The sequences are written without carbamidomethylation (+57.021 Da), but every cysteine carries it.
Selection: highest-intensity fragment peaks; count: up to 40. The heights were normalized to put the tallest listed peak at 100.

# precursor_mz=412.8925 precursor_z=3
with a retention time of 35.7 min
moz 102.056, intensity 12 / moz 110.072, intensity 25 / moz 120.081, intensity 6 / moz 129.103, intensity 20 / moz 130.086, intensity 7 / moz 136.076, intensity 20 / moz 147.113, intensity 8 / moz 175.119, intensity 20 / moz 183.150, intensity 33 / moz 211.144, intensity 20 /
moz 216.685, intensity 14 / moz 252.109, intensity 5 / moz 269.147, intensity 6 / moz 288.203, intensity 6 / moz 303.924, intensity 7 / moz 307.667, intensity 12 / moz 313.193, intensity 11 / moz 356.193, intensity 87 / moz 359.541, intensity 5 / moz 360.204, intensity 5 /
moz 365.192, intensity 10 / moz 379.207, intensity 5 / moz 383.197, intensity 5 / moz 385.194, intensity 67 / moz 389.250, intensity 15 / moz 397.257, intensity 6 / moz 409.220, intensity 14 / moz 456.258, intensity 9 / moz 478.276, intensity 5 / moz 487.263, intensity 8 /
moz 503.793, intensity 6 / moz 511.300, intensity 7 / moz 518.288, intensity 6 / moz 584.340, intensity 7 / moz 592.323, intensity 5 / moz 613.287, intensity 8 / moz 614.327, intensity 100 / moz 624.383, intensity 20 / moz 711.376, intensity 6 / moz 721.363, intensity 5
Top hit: NRNPMLNHLK
Confidence in the match: 99%
Not ruled out: none
Modified residues: none
Chemical formula: C52H89N19O14S
Calculated mass: 1235.6557 Da
Error: -0.0 ppm
Bonds covered: 5 of 9
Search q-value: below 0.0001
Neutral mass: 1235.656 Da
Order not shown by the fragments: N1-N3, P4-M5, H8-L9
Ions assigned: {"147.113": "y1", "397.257": "y3", "511.300": "y4", "624.383": "y5", "385.194": "b3", "613.287": "b5", "129.103": "y1-H2O", "130.086": "y1-NH3", "365.192": "int. LNH", "478.276": "int. LNHL", "110.072": "H immonium"}

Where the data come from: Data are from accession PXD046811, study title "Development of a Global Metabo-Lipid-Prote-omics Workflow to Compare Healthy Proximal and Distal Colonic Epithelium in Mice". The sample was prepared from Mus musculus. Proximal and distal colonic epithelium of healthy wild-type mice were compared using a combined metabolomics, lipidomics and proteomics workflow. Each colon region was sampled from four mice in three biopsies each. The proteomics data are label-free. Experimental condition: genotype: wild type; health: healthy. The digestion used trypsin. Acquisition details: instrument Q Exactive HF-X, fragmentation HCD.